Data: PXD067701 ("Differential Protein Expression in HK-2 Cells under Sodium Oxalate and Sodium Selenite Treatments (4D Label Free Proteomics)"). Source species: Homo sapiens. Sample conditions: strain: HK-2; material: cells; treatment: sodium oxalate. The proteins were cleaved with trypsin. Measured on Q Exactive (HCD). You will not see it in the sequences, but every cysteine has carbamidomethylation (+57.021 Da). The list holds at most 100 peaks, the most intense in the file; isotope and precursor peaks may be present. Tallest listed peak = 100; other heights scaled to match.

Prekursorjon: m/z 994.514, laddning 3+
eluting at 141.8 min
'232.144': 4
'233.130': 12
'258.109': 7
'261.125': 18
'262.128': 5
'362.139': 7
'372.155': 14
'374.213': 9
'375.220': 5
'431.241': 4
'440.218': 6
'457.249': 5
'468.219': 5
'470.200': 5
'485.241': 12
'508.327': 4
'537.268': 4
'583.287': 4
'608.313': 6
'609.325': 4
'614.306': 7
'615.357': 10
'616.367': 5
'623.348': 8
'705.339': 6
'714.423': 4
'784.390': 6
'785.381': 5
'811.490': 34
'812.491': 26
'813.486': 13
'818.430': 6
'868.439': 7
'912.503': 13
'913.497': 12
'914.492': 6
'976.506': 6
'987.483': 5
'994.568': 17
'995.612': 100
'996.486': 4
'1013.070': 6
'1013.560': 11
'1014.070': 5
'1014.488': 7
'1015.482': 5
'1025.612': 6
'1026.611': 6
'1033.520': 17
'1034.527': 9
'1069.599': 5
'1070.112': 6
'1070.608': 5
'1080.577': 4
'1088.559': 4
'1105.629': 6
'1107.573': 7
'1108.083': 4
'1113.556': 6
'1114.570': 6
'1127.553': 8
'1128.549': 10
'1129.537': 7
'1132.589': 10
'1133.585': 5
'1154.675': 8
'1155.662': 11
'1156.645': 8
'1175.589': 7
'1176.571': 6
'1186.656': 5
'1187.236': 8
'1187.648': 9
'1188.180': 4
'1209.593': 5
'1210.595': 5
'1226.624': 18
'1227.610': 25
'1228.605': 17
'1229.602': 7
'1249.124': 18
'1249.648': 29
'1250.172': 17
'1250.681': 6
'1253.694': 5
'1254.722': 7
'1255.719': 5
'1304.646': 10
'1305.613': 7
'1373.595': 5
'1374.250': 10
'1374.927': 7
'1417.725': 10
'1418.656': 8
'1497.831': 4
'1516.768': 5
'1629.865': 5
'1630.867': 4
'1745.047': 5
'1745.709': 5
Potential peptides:
1. (+43.01)-ELLTEFGYKGEETPVIVGSALCALEGR (25%)
2. ELLTEFGYK(+43.01)GEETPVIVGSALCALEGR (10%)
The site of the modification is ambiguous.
Precursor neutral mass: 2980.520 Da
Peaks accounted for, taking the likeliest candidate: 232.144: y2 | 705.339: y6 | 818.430: y7 | 976.506: y9 | 1033.520: y10 | 1132.589: y11 | 623.348: y12(2+) | 996.486: b8 | 457.249: y4-NH3 | 1114.570: y11-H2O | 1210.595: b22-NH3(2+) | 1034.527: y10 M+1 | 1133.585: y11 M+1